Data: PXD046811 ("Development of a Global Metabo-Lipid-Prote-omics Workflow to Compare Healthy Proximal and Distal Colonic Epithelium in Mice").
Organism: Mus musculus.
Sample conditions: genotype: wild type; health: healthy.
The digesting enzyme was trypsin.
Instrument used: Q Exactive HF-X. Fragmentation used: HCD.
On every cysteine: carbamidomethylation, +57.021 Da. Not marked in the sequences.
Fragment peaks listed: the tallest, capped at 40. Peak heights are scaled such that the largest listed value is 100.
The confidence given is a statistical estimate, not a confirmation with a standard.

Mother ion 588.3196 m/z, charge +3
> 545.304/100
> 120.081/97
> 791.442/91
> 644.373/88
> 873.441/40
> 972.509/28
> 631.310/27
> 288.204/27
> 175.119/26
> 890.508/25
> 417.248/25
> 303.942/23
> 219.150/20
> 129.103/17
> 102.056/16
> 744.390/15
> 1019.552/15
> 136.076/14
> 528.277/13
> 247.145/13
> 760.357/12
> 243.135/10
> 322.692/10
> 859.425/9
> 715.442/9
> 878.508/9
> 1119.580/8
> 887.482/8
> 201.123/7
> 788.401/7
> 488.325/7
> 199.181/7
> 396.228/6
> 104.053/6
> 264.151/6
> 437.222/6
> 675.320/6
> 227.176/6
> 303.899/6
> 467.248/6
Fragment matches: 175.119 = y1, 288.204 = y2, 417.248 = y3, 545.304 = y4, 644.373 = y5, 322.692 = y5²⁺, 791.442 = y6, 396.228 = y6²⁺, 890.508 = y7, 1019.552 = y8, 631.310 = b5, 744.390 = b6, 873.441 = b7, 437.222 = b7²⁺, 972.509 = b8, 1119.580 = b9, 528.277 = y4-NH3, 264.151 = y4-H2O²⁺, 199.181 = II-CO internal, 219.150 = VF-CO internal, 227.176 = II internal, 243.135 = EI internal, 247.145 = VF internal, 102.056 = imm(E), 104.053 = imm(M), 120.081 = imm(F)
What it could be:
  MKEEIIEVFVQELR (98%)
Mods: none; Precursor mass error: +2.0 ppm; Explained intensity: 84%; Bond coverage: 9 of 13; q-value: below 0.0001; Organism: Mus musculus; Precursor neutral mass: 1761.937 Da; Order not shown by the fragments: M1-I5